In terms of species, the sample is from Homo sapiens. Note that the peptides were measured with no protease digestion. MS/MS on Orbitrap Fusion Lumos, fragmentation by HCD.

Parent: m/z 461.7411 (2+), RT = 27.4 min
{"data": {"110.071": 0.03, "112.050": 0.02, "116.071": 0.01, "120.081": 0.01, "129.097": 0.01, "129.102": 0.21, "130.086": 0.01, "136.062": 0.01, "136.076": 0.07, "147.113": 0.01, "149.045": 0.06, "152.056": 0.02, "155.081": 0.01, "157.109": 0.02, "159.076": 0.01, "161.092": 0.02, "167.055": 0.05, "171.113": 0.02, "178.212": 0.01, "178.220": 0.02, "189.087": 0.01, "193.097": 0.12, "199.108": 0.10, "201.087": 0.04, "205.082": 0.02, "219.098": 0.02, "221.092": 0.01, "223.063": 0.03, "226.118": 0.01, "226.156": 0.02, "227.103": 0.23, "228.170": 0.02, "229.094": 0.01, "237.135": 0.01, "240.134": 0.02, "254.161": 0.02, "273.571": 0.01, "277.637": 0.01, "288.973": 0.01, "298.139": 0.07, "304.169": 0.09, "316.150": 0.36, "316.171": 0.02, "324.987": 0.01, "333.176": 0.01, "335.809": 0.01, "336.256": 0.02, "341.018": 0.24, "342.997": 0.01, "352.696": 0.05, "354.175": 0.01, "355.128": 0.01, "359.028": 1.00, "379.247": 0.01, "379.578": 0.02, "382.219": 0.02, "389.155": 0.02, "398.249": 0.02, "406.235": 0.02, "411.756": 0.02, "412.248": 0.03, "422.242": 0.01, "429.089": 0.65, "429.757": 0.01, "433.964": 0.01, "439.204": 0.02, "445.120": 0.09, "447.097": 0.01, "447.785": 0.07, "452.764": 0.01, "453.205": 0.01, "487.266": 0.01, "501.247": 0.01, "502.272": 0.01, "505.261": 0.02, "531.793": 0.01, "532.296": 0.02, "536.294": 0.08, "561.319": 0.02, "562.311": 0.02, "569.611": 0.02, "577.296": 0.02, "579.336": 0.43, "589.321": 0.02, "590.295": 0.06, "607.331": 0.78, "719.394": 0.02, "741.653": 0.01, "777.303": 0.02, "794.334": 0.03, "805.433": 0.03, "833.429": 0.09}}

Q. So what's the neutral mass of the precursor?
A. Evaluating 2 × (m/z − 1.00728) gives 921.468 Da.

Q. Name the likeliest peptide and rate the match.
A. RPAGPGAPEA
Match confidence: 99%

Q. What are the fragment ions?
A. y2 = 219.098; y3 = 316.150; b2 = 254.161; b4 = 382.219; b6 = 536.294; b7 = 607.331; b7 2+ = 304.169; b8 2+ = 352.696; b9 = 833.429; y2-H2O = 201.087; y3-H2O = 298.139; b2-NH3 = 237.135; b7-H2O = 589.321; a7 = 579.336; a9 = 805.433; int. PAG = 226.118